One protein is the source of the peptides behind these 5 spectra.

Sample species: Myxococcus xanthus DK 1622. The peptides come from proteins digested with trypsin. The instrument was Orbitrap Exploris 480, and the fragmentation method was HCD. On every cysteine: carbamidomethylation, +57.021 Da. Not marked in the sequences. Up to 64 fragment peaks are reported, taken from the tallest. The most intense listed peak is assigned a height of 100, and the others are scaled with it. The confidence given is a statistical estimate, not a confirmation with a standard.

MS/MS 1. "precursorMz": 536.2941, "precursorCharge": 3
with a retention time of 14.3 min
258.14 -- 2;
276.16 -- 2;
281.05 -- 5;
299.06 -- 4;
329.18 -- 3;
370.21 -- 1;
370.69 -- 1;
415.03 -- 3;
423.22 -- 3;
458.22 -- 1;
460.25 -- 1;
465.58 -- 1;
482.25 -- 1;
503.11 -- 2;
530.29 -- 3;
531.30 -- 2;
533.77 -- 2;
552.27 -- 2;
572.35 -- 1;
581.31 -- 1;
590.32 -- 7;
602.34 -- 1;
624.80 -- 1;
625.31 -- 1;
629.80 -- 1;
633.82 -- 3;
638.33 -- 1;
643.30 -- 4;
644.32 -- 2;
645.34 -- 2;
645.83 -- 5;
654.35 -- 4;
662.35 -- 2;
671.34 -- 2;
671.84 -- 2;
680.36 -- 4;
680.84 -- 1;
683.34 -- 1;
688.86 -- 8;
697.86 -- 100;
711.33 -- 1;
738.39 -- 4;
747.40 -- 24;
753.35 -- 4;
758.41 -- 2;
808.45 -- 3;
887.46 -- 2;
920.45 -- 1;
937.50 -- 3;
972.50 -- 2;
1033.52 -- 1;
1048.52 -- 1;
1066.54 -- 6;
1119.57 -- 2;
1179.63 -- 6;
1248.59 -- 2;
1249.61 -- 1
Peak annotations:
ion	m/z
y11²⁺	697.86
y12²⁺	747.40
y11-H2O²⁺	688.86
y9²⁺	590.32
y9	1179.63
y8	1066.54
y10-NH3²⁺	645.83
y5	680.36
y12-H2O²⁺	738.39
y10²⁺	654.35
y7	937.50
y6	808.45
int(SQL)	329.18
prec-H2O³⁺	530.29
y3	423.22
y10-H2O²⁺	645.34
y4	552.27
y2	276.16
y2-H2O	258.14
y8²⁺	533.77
y5-H2O	662.35
y8-H2O	1048.52
y11³⁺	465.58
int(SQLE)	458.22
y9-H2O²⁺	581.31
y7-H2O²⁺	460.25
Suggested sequence: LVSQLEEKKEFEK
P(correct): 0.99
Other possibilities: none close

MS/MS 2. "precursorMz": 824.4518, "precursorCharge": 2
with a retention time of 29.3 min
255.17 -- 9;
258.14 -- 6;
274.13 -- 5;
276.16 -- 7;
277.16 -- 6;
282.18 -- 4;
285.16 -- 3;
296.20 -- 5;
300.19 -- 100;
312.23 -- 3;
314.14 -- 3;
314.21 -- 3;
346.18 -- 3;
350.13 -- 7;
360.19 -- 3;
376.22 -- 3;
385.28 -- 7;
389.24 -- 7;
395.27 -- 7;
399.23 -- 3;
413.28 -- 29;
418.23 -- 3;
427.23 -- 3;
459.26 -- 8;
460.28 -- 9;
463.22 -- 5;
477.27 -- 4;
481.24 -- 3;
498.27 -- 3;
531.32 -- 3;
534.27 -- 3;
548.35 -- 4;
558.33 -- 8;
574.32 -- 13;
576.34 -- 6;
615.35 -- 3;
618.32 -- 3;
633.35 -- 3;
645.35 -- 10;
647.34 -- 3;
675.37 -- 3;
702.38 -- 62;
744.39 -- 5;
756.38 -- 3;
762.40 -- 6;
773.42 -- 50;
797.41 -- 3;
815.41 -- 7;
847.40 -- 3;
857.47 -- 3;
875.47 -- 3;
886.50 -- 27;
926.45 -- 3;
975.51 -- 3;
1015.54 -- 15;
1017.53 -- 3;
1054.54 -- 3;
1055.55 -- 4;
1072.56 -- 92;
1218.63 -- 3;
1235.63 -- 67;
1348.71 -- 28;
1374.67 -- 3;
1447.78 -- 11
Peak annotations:
ion	m/z
b3	300.19
y11	1072.56
y12	1235.63
y7	702.38
y8	773.42
b4	413.28
y13	1348.71
y9	886.50
y10	1015.54
y5	574.32
y14	1447.78
y6	645.35
y4	460.28
b5-H2O	558.33
a4	385.28
y3	389.24
b4-H2O	395.27
y2	276.16
int(YGE)	350.13
b7	762.40
int(LY)	277.16
y2-H2O	258.14
b5	576.34
int(LYGE)	463.22
b7-H2O	744.39
a5	548.35
b3-H2O	282.18
int(AGAN)	314.14
b8-H2O	857.47
b6-H2O	615.35
y12²⁺	618.32
int(VVL)	312.23
int(VLY)	376.22
Suggested sequence: TVVLYGELAGANALEK
P(correct): 0.99
Other possibilities: none close

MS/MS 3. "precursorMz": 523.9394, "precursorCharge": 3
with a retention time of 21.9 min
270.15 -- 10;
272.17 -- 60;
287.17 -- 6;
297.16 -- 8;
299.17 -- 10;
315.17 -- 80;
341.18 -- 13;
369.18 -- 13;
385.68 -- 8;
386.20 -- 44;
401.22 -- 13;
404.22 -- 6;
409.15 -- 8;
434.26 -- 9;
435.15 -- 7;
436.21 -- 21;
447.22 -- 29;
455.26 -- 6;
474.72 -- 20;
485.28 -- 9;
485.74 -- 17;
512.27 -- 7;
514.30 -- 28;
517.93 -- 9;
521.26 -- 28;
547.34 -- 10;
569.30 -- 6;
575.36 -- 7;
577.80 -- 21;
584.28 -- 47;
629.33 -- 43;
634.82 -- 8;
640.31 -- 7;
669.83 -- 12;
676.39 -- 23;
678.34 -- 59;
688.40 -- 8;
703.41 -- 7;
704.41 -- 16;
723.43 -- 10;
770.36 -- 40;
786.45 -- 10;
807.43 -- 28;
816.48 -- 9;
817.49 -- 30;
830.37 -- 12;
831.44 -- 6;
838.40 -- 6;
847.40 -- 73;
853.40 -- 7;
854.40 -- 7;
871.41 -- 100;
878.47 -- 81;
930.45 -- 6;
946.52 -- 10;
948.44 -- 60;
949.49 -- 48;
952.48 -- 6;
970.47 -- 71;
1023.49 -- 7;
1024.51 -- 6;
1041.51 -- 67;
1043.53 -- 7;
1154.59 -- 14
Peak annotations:
ion	m/z
y7	871.41
y3-H2O	315.17
y8	970.47
y9	1041.51
y12²⁺	678.34
y5	584.28
int(SNLA)	386.20
y6	770.36
y4	447.22
y9²⁺	521.26
y10²⁺	577.80
y7²⁺	436.21
y8²⁺	485.74
y10	1154.59
int(NLA)	299.17
prec-H2O³⁺	517.93
y6²⁺	385.68
y11²⁺	634.82
y7-H2O 13C	854.40
b5-NH3	512.27
y9-H2O	1023.49
y7-H2O	853.40
Suggested sequence: TLSNLAVTWHNEGK
P(correct): 0.99
Other possibilities: none close
Probably mixed in: VAAMEISSLK, 2+, precursor 524.79. Ions: y4 434.26, y5 547.34, y6 676.39, y7 807.43, y8 878.47

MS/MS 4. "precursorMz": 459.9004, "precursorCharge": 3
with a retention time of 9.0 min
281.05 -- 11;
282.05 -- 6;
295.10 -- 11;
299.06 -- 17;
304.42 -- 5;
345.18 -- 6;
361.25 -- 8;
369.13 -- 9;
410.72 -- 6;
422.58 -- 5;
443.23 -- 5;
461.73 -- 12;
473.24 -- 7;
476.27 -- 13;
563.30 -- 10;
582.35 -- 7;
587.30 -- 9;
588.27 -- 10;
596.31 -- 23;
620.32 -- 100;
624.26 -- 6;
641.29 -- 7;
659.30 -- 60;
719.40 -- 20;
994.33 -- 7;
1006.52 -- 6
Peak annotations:
ion	m/z
y6	620.32
b7	659.30
y12²⁺	596.31
y7	719.40
y4	476.27
y5	563.30
b6	588.27
y12-H2O²⁺	587.30
y3	361.25
b7-H2O	641.29
y10	1006.52
int(KSE)	345.18
Suggested sequence: GEGKSEAVGSDITK
P(correct): 0.99
Other possibilities: none close

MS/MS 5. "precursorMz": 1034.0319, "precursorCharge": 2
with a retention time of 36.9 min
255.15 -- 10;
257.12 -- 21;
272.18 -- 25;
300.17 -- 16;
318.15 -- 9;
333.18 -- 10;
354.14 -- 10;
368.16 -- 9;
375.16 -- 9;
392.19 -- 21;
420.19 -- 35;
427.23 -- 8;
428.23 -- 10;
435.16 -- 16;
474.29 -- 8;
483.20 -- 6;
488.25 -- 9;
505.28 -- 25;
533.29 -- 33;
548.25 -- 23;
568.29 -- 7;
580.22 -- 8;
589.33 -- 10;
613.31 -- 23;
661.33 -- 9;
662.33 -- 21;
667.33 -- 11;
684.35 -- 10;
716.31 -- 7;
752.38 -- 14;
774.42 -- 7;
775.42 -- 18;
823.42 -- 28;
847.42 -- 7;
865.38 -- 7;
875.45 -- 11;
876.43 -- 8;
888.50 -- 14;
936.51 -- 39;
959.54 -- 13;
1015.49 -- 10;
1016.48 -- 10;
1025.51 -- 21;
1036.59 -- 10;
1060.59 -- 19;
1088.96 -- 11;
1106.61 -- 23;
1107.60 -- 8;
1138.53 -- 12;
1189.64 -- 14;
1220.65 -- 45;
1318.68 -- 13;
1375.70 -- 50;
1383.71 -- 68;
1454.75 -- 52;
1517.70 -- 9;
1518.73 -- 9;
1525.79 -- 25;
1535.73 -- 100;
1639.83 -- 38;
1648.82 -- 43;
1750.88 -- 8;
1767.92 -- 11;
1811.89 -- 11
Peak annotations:
ion	m/z
y12	1383.71
y13	1454.75
y11	1220.65
y8	936.51
y15	1639.83
y7	823.42
y14	1525.79
a2	272.18
b5	613.31
y10	1106.61
prec-NH3²⁺	1025.51
b2	300.17
y6	752.38
y16-H2O²⁺	875.45
b6-NH3	667.33
b3	428.23
b6	684.35
y4	474.29
y16-NH3	1750.88
b7	847.42
Suggested sequence: WLQNAAYNAVLAYDEVVK
P(correct): 0.99
Other possibilities: none close
Probably mixed in: GAGAYICGEETALLESLEGK, 2+, precursor 1034.49. Ions: b4 257.12, y3 333.18, b5 420.19, y6 662.33, y7 775.42, y9 959.54, y10 1060.59, y11 1189.64, y12 1318.68, y13 1375.70, y14 1535.73, y15 1648.82

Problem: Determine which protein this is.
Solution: Tetratricopeptide repeat protein (MXAN_4870, Q1D2U5).

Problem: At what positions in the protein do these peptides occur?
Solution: TVVLYGELAGANALEK (305-320), TLSNLAVTWHNEGK (462-475), WLQNAAYNAVLAYDEVVK (556-573), GEGKSEAVGSDITK (579-592), LVSQLEEKKEFEK (716-728).

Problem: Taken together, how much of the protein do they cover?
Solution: The covered part amounts to 75 of 1218 residues (6%).